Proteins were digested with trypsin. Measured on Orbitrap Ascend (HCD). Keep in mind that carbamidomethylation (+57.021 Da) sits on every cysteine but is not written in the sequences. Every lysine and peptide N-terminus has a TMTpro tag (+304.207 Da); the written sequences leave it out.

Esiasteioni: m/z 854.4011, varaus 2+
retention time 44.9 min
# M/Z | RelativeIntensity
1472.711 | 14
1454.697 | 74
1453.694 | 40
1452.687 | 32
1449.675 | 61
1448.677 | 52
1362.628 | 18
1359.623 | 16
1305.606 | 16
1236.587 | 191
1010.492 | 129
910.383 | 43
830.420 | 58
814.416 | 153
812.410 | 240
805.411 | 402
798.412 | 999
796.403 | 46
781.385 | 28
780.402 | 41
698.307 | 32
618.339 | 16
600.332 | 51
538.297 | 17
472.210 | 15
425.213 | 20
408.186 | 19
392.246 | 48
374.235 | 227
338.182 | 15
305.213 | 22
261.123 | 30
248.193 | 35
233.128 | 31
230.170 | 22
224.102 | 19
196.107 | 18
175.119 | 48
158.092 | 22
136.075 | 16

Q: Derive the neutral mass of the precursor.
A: Mass (neutral) 1706.788 Da, computed as (m/z − 1.00728) × 2.

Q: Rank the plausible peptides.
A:
#1 S[Phospho]PEPDPYLSYR: 0.99

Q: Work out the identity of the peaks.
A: imm. Y 136.075, y(1)-NH3+ 158.092, y(1)+ 175.119, PY-CO internal 233.128, PY internal 261.123, whole tag 305.213, y(2)+ 338.182, y(3)-NH3+ 408.186, y(3)+ 425.213, b(1)+ 472.210, y(4)+ 538.297, b(3)-H3PO4+ 600.332, b(3)+ 698.307, y(6)-H2O+ 780.402, y(6)-NH3+ 781.385, y(6)+ 798.412, precursor-H3PO4++ 805.411, b(5)-H3PO4+ 812.410, b(5)+ 910.383, y(8)+ 1010.492, y(10)+ 1236.587